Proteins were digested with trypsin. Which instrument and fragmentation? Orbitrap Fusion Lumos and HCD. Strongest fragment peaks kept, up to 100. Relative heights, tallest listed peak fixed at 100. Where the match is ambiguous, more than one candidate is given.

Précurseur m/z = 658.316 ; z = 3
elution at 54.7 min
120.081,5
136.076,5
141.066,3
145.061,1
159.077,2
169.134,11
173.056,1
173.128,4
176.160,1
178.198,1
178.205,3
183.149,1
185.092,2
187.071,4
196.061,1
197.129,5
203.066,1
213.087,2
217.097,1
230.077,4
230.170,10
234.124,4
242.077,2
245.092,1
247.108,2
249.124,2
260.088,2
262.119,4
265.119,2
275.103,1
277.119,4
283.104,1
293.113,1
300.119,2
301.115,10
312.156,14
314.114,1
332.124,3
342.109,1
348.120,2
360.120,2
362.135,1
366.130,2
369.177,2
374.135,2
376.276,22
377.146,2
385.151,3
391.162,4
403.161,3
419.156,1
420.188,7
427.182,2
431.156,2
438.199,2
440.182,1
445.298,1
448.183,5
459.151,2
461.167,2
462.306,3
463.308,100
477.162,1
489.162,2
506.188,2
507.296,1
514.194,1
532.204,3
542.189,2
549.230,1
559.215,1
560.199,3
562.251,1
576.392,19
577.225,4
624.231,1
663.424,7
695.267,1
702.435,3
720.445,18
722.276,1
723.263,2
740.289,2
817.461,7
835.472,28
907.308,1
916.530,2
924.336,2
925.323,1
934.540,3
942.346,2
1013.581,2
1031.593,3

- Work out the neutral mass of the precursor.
  1971.926 Da, calculated as (m/z − 1.00728) × 3.

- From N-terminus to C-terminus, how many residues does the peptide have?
  It has 16 residues.

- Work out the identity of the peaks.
  120.081 F immonium; 136.076 Y immonium; 145.061 internal GS; 159.077 a2; 169.134 internal PV-CO; 173.056 internal DG; 185.092 internal DP-CO; 187.071 b2; 197.129 internal PV; 203.066 internal SD; 213.087 internal DP; 230.077 internal DN; 230.170 tag ion; 234.124 internal NF-CO; 242.077 internal DGS-H2O; 249.124 internal FE-CO; 260.088 internal DGS; 262.119 internal NF; 265.119 internal EY-CO; 275.103 internal EY-H2O; 277.119 internal FE; 283.104 b3-H2O; 293.113 internal EY; 300.119 internal SDP; 301.115 b3; 312.156 internal DPV; 348.120 internal YSD-H2O; 366.130 internal YSD; 369.177 internal PVDG; 376.276 y1; 377.146 internal DNF; 391.162 internal NFE; 420.188 a4; 427.182 internal DPVD; 431.156 b4-NH3; 440.182 internal FEY; 445.298 y2-H2O; 448.183 b4; 463.308 y2; 506.188 internal DNFE; 507.296 y8-H2O++; 549.230 a5; 559.215 b5-H2O; 560.199 b5-NH3; 576.392 y3; 577.225 b5; 663.424 y4; 702.435 y5-H2O; 720.445 y5; 722.276 b6-H2O; 723.263 b6-NH3; 740.289 b6; 817.461 y6-H2O; 835.472 y6; 916.530 y7-H2O; 924.336 b8-H2O; 925.323 b8-NH3; 934.540 y7; 942.346 b8; 1013.581 y8-H2O; 1031.593 y8

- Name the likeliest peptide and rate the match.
  ADNFEYSDPVDGSISK(tmt)
Assignment confidence: 0.99
Other candidates: none